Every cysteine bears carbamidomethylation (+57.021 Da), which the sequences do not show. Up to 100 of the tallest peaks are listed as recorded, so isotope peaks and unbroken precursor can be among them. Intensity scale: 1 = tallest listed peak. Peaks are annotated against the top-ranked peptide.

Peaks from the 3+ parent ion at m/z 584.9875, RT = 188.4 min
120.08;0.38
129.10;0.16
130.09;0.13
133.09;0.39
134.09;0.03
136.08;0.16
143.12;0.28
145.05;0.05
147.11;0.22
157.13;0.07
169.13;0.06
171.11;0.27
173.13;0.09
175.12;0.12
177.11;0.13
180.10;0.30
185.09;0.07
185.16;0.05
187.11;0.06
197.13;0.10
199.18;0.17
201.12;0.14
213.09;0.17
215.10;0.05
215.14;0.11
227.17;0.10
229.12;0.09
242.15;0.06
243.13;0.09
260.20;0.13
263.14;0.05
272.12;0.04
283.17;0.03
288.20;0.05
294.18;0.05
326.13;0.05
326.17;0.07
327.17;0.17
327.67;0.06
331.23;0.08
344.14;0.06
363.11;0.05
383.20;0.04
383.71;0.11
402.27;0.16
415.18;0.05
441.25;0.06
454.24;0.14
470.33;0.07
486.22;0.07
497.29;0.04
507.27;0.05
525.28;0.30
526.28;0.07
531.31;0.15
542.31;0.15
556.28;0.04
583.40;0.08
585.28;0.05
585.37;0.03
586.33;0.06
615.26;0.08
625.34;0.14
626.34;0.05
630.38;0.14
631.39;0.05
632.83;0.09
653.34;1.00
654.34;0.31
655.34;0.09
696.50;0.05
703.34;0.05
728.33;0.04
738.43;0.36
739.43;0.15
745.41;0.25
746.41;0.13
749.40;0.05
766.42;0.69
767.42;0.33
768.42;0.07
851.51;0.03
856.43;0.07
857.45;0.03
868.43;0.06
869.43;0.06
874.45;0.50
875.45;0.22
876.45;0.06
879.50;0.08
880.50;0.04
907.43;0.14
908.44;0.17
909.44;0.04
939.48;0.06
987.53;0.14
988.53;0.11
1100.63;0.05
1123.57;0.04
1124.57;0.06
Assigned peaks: 147.11 is y1; 260.20 is y2; 331.23 is y3; 402.27 is y4; 531.31 is y5; 630.38 is y6; 745.41 is y7; 874.45 is y8; 987.53 is y9; 1100.63 is y10; 383.20 is b3; 454.24 is b4; 525.28 is b5; 263.14 is b5 2+; 653.34 is b6; 327.17 is b6 2+; 766.42 is b7; 383.71 is b7 2+; 879.50 is b8; 1123.57 is b10; 129.10 is y1-H2O; 130.09 is y1-NH3; 856.43 is y8-H2O; 542.31 is y10-NH3 2+; 507.27 is b5-H2O; 749.40 is b7-NH3; 625.34 is a6; 738.43 is a7; 851.51 is a8; 187.11 is internal DV-CO; 199.18 is internal LL-CO; 201.12 is internal VQ[Deamidated]-CO; 215.10 is internal DV; 215.14 is internal LE-CO; 227.17 is internal LL; 229.12 is internal VQ[Deamidated]; 242.15 is internal QL; 243.13 is internal LE; 272.12 is internal EAA; 326.13 is internal EDV-H2O; 344.14 is internal EDV; 415.18 is internal DVQ[Deamidated]A; 327.67 is b6 2+ iso1; 526.28 is b5 iso1; 626.34 is a6 iso1; 631.39 is y6 iso1; 654.34 is b6 iso1; 655.34 is b6 iso2; 739.43 is a7 iso1; 746.41 is y7 iso1; 767.42 is b7 iso1; 768.42 is b7 iso2; 875.45 is y8 iso1; 988.53 is y9 iso1; 1124.57 is b10 iso1
Interpretation: RPEAAQLLEDVQ[Deamidated]AALK
How sure: near certain
Modifications: deamidation on Q12; Theoretical neutral mass: 1751.9418 Da; Precursor mass error: -0.6 ppm; Intensity explained: 65%; From protein: Cysteine--tRNA ligase, cytoplasmic (CARS1, P49589); Order not shown by the fragments: R1-E3

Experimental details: Species of origin: Homo sapiens. The proteins had been digested by trypsin. Fragmented by HCD.